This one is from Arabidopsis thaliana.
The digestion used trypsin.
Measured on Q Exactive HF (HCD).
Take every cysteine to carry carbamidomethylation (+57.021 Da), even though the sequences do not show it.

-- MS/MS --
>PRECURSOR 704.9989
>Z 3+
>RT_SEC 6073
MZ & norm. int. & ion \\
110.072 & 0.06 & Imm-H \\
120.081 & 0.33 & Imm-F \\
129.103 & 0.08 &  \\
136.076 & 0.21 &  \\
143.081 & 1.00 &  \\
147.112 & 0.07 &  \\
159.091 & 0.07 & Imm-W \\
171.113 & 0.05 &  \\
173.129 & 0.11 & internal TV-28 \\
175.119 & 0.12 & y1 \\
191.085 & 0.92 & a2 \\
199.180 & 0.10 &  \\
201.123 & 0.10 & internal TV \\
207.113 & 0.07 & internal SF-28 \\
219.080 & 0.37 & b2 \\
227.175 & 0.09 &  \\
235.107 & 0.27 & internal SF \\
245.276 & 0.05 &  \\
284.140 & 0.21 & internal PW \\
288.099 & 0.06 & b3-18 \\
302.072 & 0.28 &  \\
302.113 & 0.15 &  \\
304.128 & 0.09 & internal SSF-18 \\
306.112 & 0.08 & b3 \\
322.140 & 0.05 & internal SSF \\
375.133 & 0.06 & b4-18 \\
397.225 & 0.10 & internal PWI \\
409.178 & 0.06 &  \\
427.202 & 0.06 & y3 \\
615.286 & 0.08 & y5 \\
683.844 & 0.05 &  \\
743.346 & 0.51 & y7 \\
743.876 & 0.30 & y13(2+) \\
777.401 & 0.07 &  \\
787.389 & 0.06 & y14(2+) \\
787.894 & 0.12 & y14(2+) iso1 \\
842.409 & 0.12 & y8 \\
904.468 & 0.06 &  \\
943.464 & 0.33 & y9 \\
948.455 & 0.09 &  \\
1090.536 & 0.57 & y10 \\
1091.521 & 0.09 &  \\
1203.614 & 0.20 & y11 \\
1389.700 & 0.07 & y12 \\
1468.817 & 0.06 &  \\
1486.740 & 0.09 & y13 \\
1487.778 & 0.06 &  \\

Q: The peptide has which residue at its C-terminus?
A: That is arginine (R).

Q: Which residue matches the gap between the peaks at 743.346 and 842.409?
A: A gap of 99.063 fits valine (V), residue mass 99.068.

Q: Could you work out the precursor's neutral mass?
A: The m/z less the proton mass (1.00728), all multiplied by 3, is 2111.975 Da.

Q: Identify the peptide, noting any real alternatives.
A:
- SMSSFSPWIFTVGATSHDR	99%